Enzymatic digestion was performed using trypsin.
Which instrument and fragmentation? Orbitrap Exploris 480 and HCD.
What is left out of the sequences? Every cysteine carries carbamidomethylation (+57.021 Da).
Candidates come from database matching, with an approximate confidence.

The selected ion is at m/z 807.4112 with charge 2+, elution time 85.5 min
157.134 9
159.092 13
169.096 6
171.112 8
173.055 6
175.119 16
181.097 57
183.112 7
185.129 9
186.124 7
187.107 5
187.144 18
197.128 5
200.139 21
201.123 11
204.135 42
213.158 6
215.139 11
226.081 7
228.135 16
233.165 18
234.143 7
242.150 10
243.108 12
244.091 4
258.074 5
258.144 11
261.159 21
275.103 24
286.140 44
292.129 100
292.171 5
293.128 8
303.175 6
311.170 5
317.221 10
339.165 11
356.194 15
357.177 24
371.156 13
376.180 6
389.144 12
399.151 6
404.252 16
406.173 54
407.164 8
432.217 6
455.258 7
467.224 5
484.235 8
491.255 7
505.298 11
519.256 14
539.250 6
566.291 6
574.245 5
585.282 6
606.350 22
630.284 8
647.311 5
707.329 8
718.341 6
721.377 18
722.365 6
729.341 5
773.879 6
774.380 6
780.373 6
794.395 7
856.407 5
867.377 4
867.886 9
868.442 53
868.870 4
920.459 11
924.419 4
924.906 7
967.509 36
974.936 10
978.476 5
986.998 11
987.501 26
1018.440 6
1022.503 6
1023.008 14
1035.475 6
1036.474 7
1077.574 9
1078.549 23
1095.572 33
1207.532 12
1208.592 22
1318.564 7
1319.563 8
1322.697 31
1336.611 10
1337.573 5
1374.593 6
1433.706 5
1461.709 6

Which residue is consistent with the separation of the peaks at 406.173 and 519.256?
A gap of 113.083 fits leucine or isoleucine (L/I), residue mass 113.084.

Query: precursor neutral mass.
Result 1612.808 Da; calc: (m/z − 1.00728) × 2.

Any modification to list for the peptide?
Negative.

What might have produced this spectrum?
1. YQNIQVFDTTSLGK (99%)

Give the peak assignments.
171.112 int(LG) | 183.112 int(SL-H2O) | 186.124 y2-H2O | 187.107 y2-NH3 | 200.139 int(NI-CO) | 201.123 int(SL) | 204.135 y2 | 228.135 int(NI) | 242.150 int(IQ) | 243.108 int(QN) | 258.144 int(SLG) | 275.103 b2-NH3 | 292.129 b2 | 317.221 y3 | 356.194 int(QNI) | 389.144 b3-NH3 | 404.252 y4 | 406.173 b3 | 505.298 y5 | 519.256 b4 | 606.350 y6 | 630.284 b5-NH3 | 647.311 b5 | 721.377 y7 | 868.442 y8 | 967.509 y9 | 1078.549 y10-NH3 | 1095.572 y10 | 1322.697 y12

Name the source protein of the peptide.
Spermidine synthase (101742094, A0A8R2AL29), residues 36 to 49; it is shared, with other genes numbering 1.